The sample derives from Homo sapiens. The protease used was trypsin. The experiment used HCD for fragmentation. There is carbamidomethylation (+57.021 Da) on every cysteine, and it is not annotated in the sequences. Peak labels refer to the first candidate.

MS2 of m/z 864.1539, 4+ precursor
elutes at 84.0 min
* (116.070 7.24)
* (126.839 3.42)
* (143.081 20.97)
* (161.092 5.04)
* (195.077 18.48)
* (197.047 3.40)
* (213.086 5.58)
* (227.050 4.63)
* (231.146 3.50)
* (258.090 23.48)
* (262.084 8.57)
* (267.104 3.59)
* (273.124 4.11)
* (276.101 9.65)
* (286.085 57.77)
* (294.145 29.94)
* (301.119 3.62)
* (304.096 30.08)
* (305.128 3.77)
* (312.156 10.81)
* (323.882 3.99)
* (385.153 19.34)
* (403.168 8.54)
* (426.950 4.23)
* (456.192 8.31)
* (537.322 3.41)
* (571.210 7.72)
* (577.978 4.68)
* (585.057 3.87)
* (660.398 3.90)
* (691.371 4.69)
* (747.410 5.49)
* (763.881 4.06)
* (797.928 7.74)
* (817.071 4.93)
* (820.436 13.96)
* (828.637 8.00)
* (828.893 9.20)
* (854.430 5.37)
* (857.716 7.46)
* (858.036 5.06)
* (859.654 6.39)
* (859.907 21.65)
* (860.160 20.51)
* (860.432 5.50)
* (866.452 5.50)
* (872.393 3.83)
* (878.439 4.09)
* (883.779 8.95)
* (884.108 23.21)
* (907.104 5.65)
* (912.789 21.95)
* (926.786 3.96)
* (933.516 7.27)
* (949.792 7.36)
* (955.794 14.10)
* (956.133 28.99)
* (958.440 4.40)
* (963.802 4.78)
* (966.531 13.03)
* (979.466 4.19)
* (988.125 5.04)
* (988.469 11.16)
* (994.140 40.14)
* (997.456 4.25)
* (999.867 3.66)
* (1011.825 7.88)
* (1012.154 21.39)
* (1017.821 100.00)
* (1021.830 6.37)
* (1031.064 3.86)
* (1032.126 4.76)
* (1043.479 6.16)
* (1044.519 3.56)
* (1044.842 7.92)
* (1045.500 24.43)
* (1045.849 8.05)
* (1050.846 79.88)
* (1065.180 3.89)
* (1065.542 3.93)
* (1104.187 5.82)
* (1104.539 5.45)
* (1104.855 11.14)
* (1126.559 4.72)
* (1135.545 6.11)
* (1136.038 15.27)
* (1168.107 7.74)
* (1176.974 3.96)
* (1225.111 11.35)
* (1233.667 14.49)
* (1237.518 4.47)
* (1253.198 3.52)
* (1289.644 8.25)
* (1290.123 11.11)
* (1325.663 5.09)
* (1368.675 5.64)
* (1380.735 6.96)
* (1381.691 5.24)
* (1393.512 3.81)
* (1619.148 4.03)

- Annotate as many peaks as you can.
  y6 = 660.398; y7 = 820.436; y8 = 933.516; y11 = 1233.667; y12 = 1380.735; y13^2 = 747.410; y14^2 = 797.928; y15^2 = 866.452; y15^3 = 577.978; y17^2 = 966.531; y20^2 = 1168.107; y21^2 = 1225.111; y21^3 = 817.071; y22^2 = 1289.644; y23^3 = 883.779; y24^2 = 1368.675; y24^3 = 912.789; y25^3 = 955.794; y26^3 = 994.140; y27^3 = 1017.821; y28^3 = 1050.846; y29^3 = 1104.187; b2 = 304.096; b3 = 403.168; b2-H2O = 286.085; b3-H2O = 385.153; b4-H2O = 456.192; b5-H2O = 571.210; a1 = 116.070; a2 = 276.101; precursor-H2O^4 = 859.654; precursor-NH3^4 = 859.907; internal-CT = 262.084; precursor-NH3^4 13C = 860.160; y23^3 13C = 884.108; y25^3 13C = 956.133

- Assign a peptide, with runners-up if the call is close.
  - (+42.01)-TCVADESAENCDKSLHTLFGDKLCTVATLR [0.99]

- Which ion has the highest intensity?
  The identity of the m/z 1017.821 peak is y27^3: the last 27 residues (ADESAENCDKSLHTLFGDKLCTVATLR), charge 3+.